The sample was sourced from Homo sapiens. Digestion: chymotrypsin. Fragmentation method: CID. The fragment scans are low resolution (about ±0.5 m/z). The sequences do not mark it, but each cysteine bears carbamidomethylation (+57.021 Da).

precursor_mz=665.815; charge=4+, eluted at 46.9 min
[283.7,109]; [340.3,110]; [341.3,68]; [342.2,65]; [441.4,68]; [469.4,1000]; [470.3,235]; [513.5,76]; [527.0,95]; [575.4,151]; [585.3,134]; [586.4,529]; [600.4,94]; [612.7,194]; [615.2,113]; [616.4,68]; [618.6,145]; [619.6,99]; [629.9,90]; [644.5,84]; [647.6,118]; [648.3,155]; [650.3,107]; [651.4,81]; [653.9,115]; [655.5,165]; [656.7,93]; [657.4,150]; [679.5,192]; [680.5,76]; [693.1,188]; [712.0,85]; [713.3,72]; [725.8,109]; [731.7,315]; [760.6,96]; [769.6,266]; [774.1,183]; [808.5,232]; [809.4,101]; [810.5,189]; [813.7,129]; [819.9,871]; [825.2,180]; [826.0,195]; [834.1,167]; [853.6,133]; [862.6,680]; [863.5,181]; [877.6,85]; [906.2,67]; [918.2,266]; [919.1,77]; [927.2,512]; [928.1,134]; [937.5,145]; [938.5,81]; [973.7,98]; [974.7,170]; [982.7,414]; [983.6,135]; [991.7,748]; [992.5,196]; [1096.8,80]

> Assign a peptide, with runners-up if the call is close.
RALQPLEEGEDEEKVSHQAGDHW, probability 99%

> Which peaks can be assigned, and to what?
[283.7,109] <b5(2+)>; [340.3,110] <b6(2+)>; [341.3,68] <?>; [342.2,65] <?>; [441.4,68] <a4>; [469.4,1000] <?>; [470.3,235] <?>; [513.5,76] <y13(3+)>; [527.0,95] <?>; [575.4,151] <?>; [585.3,134] <y5>; [586.4,529] <?>; [600.4,94] <?>; [612.7,194] <?>; [615.2,113] <?>; [616.4,68] <?>; [618.6,145] <y16(3+)>; [619.6,99] <?>; [629.9,90] <?>; [644.5,84] <?>; [647.6,118] <y11(2+)>; [648.3,155] <?>; [650.3,107] <?>; [651.4,81] <?>; [653.9,115] <?>; [655.5,165] <?>; [656.7,93] <?>; [657.4,150] <?>; [679.5,192] <b6>; [680.5,76] <b6+i>; [693.1,188] <?>; [712.0,85] <y12(2+)>; [713.3,72] <y6>; [725.8,109] <?>; [731.7,315] <y19(3+)>; [760.6,96] <?>; [769.6,266] <y13(2+)>; [774.1,183] <?>; [808.5,232] <b7>; [809.4,101] <b7+i>; [810.5,189] <?>; [813.7,129] <?>; [819.9,871] <b22(3+)>; [825.2,180] <?>; [826.0,195] <?>; [834.1,167] <y14(2+)>; [853.6,133] <b15-18(2+) or y15-18(2+)>; [862.6,680] <y15(2+) or b15(2+)>; [863.5,181] <?>; [877.6,85] <?>; [906.2,67] <b16(2+)>; [918.2,266] <?>; [919.1,77] <?>; [927.2,512] <y16(2+)>; [928.1,134] <?>; [937.5,145] <y8 or b8>; [938.5,81] <?>; [973.7,98] <?>; [974.7,170] <b17(2+)>; [982.7,414] <?>; [983.6,135] <?>; [991.7,748] <y17(2+)>; [992.5,196] <?>; [1096.8,80] <y19(2+)>